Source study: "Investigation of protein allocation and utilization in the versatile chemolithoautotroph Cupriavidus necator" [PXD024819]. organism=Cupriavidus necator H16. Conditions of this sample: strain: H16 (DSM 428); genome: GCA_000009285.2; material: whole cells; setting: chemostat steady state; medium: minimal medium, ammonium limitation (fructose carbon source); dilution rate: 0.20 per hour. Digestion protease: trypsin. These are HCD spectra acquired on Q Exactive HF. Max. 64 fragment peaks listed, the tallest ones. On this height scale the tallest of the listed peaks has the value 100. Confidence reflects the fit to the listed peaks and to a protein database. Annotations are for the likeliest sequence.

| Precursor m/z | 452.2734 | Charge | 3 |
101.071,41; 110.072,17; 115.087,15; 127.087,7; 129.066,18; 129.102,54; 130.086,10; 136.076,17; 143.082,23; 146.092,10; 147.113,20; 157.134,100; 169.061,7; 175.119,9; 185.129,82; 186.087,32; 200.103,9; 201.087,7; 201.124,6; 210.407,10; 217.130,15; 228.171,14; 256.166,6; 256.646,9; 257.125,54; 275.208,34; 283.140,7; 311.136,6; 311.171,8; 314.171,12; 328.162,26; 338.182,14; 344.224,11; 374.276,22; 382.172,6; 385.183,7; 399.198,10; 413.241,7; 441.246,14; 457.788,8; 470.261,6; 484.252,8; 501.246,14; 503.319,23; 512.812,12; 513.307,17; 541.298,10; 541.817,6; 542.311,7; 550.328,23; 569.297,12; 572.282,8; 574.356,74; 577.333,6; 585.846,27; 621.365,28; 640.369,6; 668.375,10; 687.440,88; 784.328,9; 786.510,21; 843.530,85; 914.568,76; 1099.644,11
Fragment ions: 157.134 (a2), 687.440 (y6), 843.530 (y8), 185.129 (b2), 914.568 (y9), 574.356 (y5), 129.102 (y1-H2O), 257.125 (int(AGQ)), 101.071 (immonium Q), 275.208 (y2), 186.087 (int(GQ)), 621.365 (y13++), 585.846 (y12++), 328.162 (int(AAGQ)), 550.328 (y11++), 143.082 (int(AA)), 503.319 (y4), 374.276 (y3), 786.510 (y7), 147.113 (y1), 129.066 (int(AG)), 513.307 (y10-NH3++), 115.087 (int(AA-CO)), 441.246 (b5), 228.171 (a3), 314.171 (int(IAE)), 512.812 (y10-H2O++), 344.224 (y6++), 1099.644 (y11), 130.086 (y1-NH3), 668.375 (b8), 200.103 (int(QA)), 457.788 (y9++), 413.241 (int(VIAE)), 201.087 (int(AE)), 577.333 (y12-NH3++), 541.817 (y11-NH3++), 256.166 (b3)
Suggested sequence: IAAGQAGVIAEVKK
Chance of being right: 99%
Lower-ranked matches: none
Modified residues: none
Molecular formula: C60H107N17O18
Calculated mass: 1353.7980 Da
Intensity explained: 82%
Backbone bonds with an ion: 12 of 13
Protein's organism: Cupriavidus necator